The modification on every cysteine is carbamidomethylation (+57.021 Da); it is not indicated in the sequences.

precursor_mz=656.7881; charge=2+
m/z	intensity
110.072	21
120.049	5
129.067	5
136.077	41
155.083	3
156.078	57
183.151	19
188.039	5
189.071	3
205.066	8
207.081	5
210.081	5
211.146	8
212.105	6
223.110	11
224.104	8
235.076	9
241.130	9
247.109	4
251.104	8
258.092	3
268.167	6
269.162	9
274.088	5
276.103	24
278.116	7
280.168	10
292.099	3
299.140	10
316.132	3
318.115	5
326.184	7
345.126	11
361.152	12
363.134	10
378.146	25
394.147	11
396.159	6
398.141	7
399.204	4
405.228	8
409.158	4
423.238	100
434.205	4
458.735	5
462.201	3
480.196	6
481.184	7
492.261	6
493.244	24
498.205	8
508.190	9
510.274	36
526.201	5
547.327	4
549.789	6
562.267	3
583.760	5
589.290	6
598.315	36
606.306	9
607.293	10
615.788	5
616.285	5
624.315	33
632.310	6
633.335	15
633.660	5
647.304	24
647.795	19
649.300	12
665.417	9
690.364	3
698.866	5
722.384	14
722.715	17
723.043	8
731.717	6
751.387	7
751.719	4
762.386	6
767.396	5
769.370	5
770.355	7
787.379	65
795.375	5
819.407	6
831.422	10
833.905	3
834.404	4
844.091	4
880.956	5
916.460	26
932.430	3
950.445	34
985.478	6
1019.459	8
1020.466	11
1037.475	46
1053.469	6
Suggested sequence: AGM(ox)SYYNSPGLH - 99%
Mass error: +4.8 ppm
Peak identities: 110.07 is immonium H, 129.07 is b2, 136.08 is immonium Y, 155.08 is internal-PG, 156.08 is y1, 205.07 is internal-GM(ox), 207.08 is internal-M(ox)S-CO, 212.11 is b3-CH4SO, 223.11 is internal-SY-CO, 235.08 is internal-M(ox)S, 251.10 is internal-SY, 258.09 is b3-H2O, 268.17 is internal-PGL, 269.16 is y2, 274.09 is internal-GM(ox)S-H2O, 276.10 is b3, 278.12 is internal-YN, 292.10 is internal-GM(ox)S, 326.18 is y3, 345.13 is b4-H2O, 363.13 is b4, 398.14 is internal-M(ox)SY, 405.23 is y4-H2O, 423.24 is y4, 462.20 is b5-CH4SO, 492.26 is y5-H2O, 498.21 is a5, 508.19 is b5-H2O, 510.27 is y5, 526.20 is b5, 583.76 is y10-H2O(2+), 606.31 is y6-H2O, 607.29 is y6-NH3, 624.32 is y6, 769.37 is y7-H2O, 770.36 is y7-NH3, 787.38 is y7, 932.43 is y8-H2O, 950.45 is y8, 1019.46 is y9-H2O, 1037.48 is y9

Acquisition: The material is from Homo sapiens. The experiment used HCD for fragmentation.